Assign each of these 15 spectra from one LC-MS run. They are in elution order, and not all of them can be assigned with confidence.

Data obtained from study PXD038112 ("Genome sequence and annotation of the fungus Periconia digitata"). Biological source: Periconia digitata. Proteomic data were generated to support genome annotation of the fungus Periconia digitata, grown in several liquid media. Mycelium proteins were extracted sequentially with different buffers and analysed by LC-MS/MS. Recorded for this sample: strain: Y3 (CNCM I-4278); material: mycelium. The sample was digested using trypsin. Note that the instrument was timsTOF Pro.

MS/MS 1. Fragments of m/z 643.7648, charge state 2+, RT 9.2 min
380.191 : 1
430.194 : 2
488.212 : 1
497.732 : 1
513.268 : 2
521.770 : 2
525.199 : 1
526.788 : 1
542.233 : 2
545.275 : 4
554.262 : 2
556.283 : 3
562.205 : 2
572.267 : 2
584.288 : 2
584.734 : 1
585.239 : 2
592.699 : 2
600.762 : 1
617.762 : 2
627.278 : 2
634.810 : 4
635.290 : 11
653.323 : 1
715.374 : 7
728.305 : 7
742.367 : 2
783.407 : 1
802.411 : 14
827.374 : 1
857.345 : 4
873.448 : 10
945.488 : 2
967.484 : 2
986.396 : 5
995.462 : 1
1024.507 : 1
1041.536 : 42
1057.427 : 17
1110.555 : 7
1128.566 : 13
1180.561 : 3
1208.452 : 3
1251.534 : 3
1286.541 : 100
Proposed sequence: TQAEEWDDHR, 0.90
Modified residues: none
Calculated monoisotopic mass: 1285.5323 Da
Precursor mass error: -13.4 ppm
Cleavages seen: 5 of 9
Fragment matches:
1286.541,precursor
1057.427,y(8)
728.305,y(5)
986.396,y(7)
857.345,y(6)
430.194,b(4)
542.233,y(4)
584.734,y(9)-17^2
525.199,y(4)-17
Likely also present: ASSPAASAVGQGQR (2+), giving y(5) 545.275, b(7) 572.267, b(9) 742.367, y(8) 802.411, y(9) 873.448, y(11) 1041.536, y(12) 1128.566

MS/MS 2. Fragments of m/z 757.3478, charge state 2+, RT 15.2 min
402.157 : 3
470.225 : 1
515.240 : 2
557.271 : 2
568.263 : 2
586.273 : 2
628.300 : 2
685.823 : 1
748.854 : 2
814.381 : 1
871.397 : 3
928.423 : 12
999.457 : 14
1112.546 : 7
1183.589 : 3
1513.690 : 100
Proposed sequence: SGGEALAGGWAHDASK, 0.99
Modified residues: none
Calculated monoisotopic mass: 1512.6957 Da
Precursor mass error: -9.7 ppm
Cleavages seen: 8 of 15
Fragment matches:
1513.690,precursor
999.457,y(10)
928.423,y(9)
1112.546,y(11)
871.397,y(8)
402.157,b(5)
1183.589,y(12)
515.240,b(6)
748.854,precursor-17^2
586.273,b(7)
628.300,y(6)
557.271,y(5)
568.263,b(7)-18
814.381,y(7)

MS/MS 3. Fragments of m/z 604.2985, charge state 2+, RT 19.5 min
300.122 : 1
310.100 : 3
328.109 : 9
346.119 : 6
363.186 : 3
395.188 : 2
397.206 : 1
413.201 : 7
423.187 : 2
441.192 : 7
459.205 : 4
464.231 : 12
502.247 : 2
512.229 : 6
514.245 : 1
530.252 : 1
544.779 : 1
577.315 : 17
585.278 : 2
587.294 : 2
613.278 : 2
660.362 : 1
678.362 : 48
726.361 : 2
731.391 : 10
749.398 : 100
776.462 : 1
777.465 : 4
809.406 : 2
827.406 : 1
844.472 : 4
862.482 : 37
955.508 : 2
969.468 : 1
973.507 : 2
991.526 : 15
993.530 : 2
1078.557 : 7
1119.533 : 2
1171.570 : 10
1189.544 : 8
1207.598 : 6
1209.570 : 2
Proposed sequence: ESEIATLTSEK, 0.99
Modified residues: none
Calculated monoisotopic mass: 1206.5980 Da
Precursor mass error: -12.8 ppm
Cleavages seen: 8 of 10
Fragment matches:
749.398,y(7)
678.362,y(6)
862.482,y(8)
577.315,y(5)
991.526,y(9)
464.231,y(4)
731.391,y(7)-18
328.109,b(3)-18
441.192,b(4)-18
1078.557,y(10)
346.119,b(3)
512.229,b(5)-18
1207.598,precursor
459.205,b(4)
844.472,y(8)-18
363.186,y(3)
613.278,b(6)-18
973.507,y(9)-18
726.361,b(7)-18
827.406,b(8)-18

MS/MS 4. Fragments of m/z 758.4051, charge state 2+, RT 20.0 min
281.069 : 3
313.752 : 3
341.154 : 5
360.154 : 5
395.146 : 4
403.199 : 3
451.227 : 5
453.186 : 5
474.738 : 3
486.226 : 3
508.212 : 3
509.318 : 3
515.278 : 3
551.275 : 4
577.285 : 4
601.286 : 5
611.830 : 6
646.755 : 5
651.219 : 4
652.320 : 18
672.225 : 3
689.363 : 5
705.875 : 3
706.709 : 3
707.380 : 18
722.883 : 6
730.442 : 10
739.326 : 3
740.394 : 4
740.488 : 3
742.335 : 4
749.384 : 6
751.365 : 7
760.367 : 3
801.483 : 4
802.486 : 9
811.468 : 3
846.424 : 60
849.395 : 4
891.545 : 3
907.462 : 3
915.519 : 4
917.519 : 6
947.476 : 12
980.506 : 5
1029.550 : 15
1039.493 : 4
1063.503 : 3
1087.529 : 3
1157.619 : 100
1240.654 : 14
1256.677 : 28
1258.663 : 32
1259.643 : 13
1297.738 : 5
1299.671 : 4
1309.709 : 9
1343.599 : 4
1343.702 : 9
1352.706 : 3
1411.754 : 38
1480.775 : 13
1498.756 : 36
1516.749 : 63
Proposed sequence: ATSVGANNASAQALLK, 0.99
Modified residues: none
Calculated monoisotopic mass: 1514.8053 Da
Precursor mass error: -6.3 ppm
Cleavages seen: 8 of 15
Fragment matches:
1157.619,y(12)
1256.677,y(13)
1029.550,y(10)
730.442,y(7)
1343.702,y(14)
749.384,precursor-18^2
722.883,y(15)^2
601.286,b(7)
915.519,y(9)
801.483,y(8)
1352.706,b(15)-17
515.278,y(10)^2

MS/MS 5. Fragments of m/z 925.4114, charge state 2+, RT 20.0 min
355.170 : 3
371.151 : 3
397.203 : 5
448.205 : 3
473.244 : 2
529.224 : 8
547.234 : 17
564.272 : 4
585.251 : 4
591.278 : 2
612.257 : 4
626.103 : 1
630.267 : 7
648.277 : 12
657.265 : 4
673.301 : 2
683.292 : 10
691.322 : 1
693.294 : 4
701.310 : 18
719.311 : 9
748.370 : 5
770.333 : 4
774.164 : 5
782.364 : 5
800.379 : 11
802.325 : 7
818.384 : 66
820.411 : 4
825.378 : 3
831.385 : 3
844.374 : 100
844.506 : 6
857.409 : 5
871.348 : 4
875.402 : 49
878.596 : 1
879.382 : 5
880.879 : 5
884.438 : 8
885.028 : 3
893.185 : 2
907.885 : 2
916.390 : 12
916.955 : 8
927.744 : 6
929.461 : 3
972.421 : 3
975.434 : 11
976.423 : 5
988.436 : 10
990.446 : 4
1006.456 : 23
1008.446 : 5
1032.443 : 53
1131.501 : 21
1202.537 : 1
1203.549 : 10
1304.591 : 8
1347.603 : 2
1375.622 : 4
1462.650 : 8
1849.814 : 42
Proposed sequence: EATSSATAVGMPQDDVDR, 0.90
Modified residues: none
Calculated monoisotopic mass: 1848.8160 Da
Precursor mass error: -4.2 ppm
Cleavages seen: 7 of 17
Fragment matches:
844.374,y(7)
818.384,b(9)
1032.443,y(9)
875.402,b(10)
1849.814,precursor
1006.456,b(11)
1131.501,y(10)
701.310,b(8)-18
547.234,b(6)
648.277,b(7)
916.390,precursor-18^2
975.434,y(8)
800.379,b(9)-18
988.436,b(11)-18
719.311,b(8)
529.224,b(6)-18
630.267,b(7)-18
857.409,b(10)-18
825.378,y(16)^2
371.151,b(4)-18
1202.537,y(11)
691.322,a(8)

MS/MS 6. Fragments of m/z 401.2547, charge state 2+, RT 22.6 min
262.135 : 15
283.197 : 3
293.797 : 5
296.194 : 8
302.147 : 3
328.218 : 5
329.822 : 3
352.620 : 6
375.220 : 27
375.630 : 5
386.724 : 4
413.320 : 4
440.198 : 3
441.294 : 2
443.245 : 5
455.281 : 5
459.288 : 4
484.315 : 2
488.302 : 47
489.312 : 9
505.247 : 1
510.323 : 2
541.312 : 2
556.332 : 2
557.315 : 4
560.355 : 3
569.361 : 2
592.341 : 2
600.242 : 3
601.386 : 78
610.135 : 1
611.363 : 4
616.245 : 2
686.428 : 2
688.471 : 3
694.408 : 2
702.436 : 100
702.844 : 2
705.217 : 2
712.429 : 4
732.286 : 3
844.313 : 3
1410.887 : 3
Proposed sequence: VTILLDK, 0.99
Modified residues: none
Calculated monoisotopic mass: 800.5008 Da
Precursor mass error: -7.4 ppm
Cleavages seen: 5 of 6
Fragment matches:
702.436,y(6)
601.386,y(5)
488.302,y(4)
375.220,y(3)
262.135,y(2)
296.194,b(3)-18
455.281,internal-ILLD
328.218,internal-TIL

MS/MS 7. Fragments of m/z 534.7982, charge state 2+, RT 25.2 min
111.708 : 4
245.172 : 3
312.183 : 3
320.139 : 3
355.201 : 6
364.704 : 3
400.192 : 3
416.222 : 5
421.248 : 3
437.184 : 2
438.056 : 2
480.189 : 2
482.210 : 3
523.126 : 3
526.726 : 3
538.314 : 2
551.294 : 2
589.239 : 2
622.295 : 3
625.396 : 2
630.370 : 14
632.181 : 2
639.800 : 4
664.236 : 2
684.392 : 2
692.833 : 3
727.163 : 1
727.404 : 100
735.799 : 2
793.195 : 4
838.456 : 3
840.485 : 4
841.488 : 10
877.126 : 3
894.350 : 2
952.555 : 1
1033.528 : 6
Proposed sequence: VEIPLTPGSR, 0.65
Fragment matches:
727.404,y(7)
355.201,y(7)-18^2
416.222,y(4)
840.485,y(8)
421.248,b(4)-18

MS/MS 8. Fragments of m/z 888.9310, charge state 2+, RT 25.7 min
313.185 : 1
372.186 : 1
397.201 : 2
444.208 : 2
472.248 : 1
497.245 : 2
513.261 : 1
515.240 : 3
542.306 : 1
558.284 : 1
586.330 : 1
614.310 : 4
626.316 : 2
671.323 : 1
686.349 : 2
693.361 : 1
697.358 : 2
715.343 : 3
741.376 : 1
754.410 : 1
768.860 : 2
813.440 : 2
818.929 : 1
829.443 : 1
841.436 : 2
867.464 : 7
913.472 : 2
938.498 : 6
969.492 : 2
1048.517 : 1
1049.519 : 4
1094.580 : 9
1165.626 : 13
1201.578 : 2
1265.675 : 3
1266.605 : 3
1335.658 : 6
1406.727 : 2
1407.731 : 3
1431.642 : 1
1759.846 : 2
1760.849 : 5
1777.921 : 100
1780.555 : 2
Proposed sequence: GAIEAASEGYLTHMAQK, 0.90
Modified residues: none
Calculated monoisotopic mass: 1775.8512 Da
Precursor mass error: -2.1 ppm
Cleavages seen: 6 of 16
Fragment matches:
1335.658,y(12)
614.310,y(5)
715.343,y(6)
697.358,y(6)-18
1431.642,b(14)
1048.517,y(9)
513.261,b(6)

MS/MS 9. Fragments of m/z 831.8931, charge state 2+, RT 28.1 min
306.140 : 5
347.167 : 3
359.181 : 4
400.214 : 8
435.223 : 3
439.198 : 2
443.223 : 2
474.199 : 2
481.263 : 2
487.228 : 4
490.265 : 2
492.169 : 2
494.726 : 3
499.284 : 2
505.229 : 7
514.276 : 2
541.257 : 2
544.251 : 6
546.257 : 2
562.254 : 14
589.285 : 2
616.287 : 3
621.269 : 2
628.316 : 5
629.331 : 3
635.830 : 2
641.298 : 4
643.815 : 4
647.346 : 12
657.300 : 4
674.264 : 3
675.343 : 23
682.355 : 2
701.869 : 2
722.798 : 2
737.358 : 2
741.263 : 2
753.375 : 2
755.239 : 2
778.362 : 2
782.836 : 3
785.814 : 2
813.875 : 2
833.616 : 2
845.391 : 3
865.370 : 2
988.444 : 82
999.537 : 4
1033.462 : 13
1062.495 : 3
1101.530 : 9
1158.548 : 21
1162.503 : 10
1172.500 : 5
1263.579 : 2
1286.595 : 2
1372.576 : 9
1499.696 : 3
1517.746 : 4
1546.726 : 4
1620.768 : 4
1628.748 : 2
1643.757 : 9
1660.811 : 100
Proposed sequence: SAFAQGIPEC[+57.0215]GADALR, 0.90
Modified residues: carbamidomethylation on C10
Calculated monoisotopic mass: 1661.7832 Da
Precursor mass error: -6.9 ppm
Cleavages seen: 5 of 15
Fragment matches:
988.444,y(9)
675.343,b(7)
1158.548,y(11)
562.254,b(6)
647.346,a(7)
1101.530,y(10)
505.229,b(5)
544.251,b(6)-18
1172.500,b(12)-17
306.140,b(3)
487.228,b(5)-18
643.815,y(12)^2
494.726,y(9)^2
347.167,internal-FAQ
1286.595,y(12)

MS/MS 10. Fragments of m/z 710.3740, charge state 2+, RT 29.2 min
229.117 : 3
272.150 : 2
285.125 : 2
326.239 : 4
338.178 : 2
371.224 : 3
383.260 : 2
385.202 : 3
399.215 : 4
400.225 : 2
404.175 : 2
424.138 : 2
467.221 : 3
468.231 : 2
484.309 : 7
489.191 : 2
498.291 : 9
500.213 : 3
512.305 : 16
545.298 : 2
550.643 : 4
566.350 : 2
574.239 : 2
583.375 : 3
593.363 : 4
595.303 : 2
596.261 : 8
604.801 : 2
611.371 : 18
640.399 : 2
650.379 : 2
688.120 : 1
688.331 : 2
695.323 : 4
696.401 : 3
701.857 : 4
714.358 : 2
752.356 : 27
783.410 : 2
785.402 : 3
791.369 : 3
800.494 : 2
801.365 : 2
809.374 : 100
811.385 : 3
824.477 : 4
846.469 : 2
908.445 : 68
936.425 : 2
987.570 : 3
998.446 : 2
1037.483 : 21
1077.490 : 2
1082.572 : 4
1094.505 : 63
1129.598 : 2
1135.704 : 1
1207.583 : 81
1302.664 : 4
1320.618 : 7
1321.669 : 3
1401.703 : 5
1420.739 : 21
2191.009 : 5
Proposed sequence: VILGLMTFGPDEK, 0.85
Modified residues: none
Calculated monoisotopic mass: 1418.7479 Da
Precursor mass error: -10.2 ppm
Cleavages seen: 3 of 12
Fragment matches:
1207.583,y(11)
1094.505,y(10)
1037.483,y(9)
1302.664,y(12)-18
326.239,b(3)
701.857,precursor-17^2
383.260,b(4)

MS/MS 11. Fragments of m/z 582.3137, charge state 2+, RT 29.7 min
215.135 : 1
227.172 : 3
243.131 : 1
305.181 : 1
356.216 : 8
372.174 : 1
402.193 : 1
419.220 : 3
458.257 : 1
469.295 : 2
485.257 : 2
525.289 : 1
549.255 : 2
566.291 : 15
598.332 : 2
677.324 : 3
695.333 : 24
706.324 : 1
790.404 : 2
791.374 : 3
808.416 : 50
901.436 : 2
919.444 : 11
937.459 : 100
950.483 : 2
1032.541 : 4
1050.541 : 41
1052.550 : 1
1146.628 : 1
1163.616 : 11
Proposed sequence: ILELEFNGTK, 0.99
Modified residues: none
Calculated monoisotopic mass: 1162.6234 Da
Precursor mass error: -9.1 ppm
Cleavages seen: 7 of 9
Fragment matches:
937.459,y(8)
808.416,y(7)
1050.541,y(9)
695.333,y(6)
566.291,y(5)
919.444,y(8)-18
356.216,b(3)
677.324,y(6)-18
419.220,y(4)
227.172,b(2)
469.295,b(4)
485.257,internal-LELE
790.404,y(7)-18
305.181,y(3)
243.131,internal-LE
372.174,internal-ELE
402.193,y(4)-17

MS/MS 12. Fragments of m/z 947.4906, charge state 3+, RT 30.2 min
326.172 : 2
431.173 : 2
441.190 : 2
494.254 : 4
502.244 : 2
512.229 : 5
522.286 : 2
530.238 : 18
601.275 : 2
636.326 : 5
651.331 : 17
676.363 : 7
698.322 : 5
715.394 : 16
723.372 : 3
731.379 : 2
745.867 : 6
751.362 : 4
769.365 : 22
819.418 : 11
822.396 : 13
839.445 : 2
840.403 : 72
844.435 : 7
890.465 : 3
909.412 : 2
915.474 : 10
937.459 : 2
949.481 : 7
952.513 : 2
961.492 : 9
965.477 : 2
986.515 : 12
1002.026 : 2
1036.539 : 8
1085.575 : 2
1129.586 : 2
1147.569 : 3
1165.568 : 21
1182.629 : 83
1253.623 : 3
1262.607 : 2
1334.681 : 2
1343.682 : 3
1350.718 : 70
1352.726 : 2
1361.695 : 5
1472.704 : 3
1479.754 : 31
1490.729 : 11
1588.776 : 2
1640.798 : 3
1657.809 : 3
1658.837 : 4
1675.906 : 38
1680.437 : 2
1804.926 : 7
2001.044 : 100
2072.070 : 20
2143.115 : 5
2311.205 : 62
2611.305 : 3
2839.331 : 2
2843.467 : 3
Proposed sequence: VEETAPAAAPVEPVEPAPVAAEPATEAVK, 0.99
Modified residues: none
Calculated monoisotopic mass: 2839.4491 Da
Precursor mass error: +0.3 ppm
Cleavages seen: 16 of 28
Fragment matches:
2001.044,y(20)
1182.629,y(12)
840.403,b(9)
1350.718,y(14)
2311.205,y(24)
1479.754,y(15)
769.365,b(8)
1165.568,b(12)
2072.070,y(21)
530.238,b(5)
651.331,internal-PVEPVE
715.394,y(7)
822.396,b(9)-18
986.515,y(10)
1490.729,b(15)
915.474,y(9)
1036.539,b(11)
1804.926,y(18)
844.435,y(8)
1361.695,b(14)
2143.115,y(22)
698.322,b(7)
512.229,b(5)-18
1658.837,b(17)
751.362,b(8)-18
1640.798,b(17)-18
1472.704,b(15)-18
1147.569,b(12)-18
1343.682,b(14)-18
937.459,b(10)
326.172,internal-PVE
1085.575,y(11)
441.190,b(4)-18
431.173,internal-EETA
1262.607,b(13)
731.379,y(15)-18^2
502.244,a(5)
522.286,internal-PVEPV

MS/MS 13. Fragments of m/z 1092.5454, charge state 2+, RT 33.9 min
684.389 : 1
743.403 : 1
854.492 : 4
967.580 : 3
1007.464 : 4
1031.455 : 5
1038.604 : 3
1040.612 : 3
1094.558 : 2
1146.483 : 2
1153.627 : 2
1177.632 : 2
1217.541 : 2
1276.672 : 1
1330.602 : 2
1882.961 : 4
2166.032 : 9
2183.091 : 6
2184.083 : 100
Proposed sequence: ITLIENGILADPNPSDASESK, 0.90
Modified residues: none
Calculated monoisotopic mass: 2183.0958 Da
Precursor mass error: -8.9 ppm
Cleavages seen: 5 of 20
Fragment matches:
2184.083,precursor
1031.455,y(10)
854.492,b(8)
1038.604,b(10)
967.580,b(9)
1153.627,b(11)
1330.602,y(13)
1146.483,y(11)
684.389,b(6)

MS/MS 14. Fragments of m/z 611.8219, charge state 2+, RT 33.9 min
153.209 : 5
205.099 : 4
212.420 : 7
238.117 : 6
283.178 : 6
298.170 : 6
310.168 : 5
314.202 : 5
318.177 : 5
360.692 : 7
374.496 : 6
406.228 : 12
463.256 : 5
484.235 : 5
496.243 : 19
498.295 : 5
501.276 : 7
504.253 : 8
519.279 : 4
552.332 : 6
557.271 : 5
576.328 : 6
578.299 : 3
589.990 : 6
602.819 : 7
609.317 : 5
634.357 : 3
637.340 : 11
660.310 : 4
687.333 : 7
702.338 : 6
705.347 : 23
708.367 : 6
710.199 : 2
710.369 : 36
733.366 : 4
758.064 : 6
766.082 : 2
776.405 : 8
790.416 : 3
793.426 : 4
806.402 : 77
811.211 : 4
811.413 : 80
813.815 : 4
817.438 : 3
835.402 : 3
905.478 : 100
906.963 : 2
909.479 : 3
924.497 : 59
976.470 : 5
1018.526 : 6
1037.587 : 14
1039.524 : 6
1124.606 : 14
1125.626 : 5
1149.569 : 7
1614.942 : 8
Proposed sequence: GFIVTDAIMAGK, 0.90
Modified residues: none
Calculated monoisotopic mass: 1221.6427 Da
Precursor mass error: -11.0 ppm
Cleavages seen: 5 of 11
Fragment matches:
905.478,y(9)
806.402,y(8)
705.347,y(7)
602.819,precursor-18^2
501.276,y(10)-17^2
687.333,y(7)-18
318.177,b(3)
205.099,b(2)
817.438,b(8)
Likely also present: VSILTTLADYK (2+), giving y(5) 609.317, y(6) 710.369, y(7) 811.413, y(8) 924.497, y(10) 1124.606

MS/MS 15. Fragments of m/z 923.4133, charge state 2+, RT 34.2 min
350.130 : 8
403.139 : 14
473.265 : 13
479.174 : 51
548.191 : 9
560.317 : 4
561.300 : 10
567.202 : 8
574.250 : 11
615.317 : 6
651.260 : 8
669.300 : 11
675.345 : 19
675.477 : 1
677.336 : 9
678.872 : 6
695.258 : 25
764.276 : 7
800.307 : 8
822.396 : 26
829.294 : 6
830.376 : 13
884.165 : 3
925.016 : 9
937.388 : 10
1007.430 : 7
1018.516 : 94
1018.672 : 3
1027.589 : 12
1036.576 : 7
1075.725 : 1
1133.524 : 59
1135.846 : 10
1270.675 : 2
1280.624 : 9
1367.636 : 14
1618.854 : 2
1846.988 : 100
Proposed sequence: DAYESFDPVFDSPAASK, 0.90
Modified residues: none
Calculated monoisotopic mass: 1844.8105 Da
Precursor mass error: +0.9 ppm
Cleavages seen: 8 of 16
Fragment matches:
1018.516,y(10)
1133.524,y(11)
479.174,b(4)
822.396,y(8)
695.258,b(6)-18
1367.636,y(13)
473.265,y(5)
830.376,y(15)^2
548.191,b(5)-18
1280.624,y(12)
350.130,b(3)